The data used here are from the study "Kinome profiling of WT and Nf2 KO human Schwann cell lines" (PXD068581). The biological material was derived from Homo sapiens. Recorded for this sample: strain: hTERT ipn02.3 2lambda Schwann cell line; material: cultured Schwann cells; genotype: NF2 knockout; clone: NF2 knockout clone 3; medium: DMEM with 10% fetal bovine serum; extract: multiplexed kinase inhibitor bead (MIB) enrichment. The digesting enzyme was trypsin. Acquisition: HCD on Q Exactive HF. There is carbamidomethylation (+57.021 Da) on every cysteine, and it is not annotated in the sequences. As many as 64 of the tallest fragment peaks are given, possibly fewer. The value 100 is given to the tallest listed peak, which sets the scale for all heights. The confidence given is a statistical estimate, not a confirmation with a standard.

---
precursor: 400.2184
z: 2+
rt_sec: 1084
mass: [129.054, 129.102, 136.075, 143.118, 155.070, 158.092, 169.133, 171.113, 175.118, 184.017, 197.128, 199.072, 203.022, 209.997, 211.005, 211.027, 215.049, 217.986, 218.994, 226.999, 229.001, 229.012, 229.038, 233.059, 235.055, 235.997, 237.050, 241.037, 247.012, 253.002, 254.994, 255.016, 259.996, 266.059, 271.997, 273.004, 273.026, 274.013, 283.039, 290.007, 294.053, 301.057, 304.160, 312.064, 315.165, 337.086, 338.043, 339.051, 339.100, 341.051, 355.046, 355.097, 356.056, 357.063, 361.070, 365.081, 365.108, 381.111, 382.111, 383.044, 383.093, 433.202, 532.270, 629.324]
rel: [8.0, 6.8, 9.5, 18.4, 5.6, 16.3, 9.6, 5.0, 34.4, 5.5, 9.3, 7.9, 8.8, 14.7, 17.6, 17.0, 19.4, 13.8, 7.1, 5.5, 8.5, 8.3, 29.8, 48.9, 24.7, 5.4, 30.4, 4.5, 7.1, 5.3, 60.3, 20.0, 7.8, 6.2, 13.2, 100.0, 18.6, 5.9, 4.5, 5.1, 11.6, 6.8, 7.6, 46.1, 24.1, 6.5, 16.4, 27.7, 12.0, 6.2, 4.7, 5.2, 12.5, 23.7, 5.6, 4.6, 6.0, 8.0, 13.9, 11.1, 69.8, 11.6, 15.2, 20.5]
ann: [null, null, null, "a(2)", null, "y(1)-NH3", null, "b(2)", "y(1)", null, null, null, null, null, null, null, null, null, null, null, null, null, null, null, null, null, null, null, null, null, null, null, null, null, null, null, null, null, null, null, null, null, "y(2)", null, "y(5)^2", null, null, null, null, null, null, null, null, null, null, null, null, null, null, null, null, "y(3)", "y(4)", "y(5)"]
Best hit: AVPVEER
Match probability: 0.80
Close rivals: anything else - 0.20